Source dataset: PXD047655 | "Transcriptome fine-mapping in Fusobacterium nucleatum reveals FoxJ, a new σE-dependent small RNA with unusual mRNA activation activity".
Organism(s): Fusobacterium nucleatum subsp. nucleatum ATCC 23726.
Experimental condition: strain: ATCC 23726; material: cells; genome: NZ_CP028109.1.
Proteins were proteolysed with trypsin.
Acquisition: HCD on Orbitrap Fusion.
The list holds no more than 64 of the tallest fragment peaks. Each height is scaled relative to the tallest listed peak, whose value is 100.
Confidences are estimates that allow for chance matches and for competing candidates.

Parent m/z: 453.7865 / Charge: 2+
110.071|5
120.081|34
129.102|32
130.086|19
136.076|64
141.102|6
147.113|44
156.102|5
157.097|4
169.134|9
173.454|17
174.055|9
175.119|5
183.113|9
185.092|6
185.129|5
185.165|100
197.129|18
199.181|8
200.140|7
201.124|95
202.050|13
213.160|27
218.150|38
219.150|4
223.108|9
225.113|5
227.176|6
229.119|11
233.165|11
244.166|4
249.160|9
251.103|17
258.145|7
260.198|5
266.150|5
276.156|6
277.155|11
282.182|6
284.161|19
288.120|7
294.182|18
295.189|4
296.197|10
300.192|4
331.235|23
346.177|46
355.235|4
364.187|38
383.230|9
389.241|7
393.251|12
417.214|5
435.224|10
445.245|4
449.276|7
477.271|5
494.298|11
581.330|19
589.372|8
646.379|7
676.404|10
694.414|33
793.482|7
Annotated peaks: y1-18 129.102; y1-17 130.086; immonium Y 136.076; y1 147.113; internal LA 185.129; a2 185.165; y2-18 200.140; y2-17 201.124; b2 213.160; y2 218.150; internal SY-28 223.108; internal YL-28 249.160; internal SY 251.103; internal YL 277.155; internal VLS-18 282.182; internal VLS 300.192; y3 331.235; internal LSY-18 346.177; internal LSY 364.187; internal SYLA 435.224; y4-17 477.271; y4 494.298; y5 581.330; y6-18 676.404; y6 694.414; y7 793.482
Peptide call: IVLSYLAK
ID confidence: very high, 99%
Other candidates: n/a
Error: -0.2 ppm | Matched intensity: 67% | Bonds covered: 7 of 7 | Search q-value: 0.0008 | Taxon: Fusobacterium nucleatum | Observed mass: 905.558 Da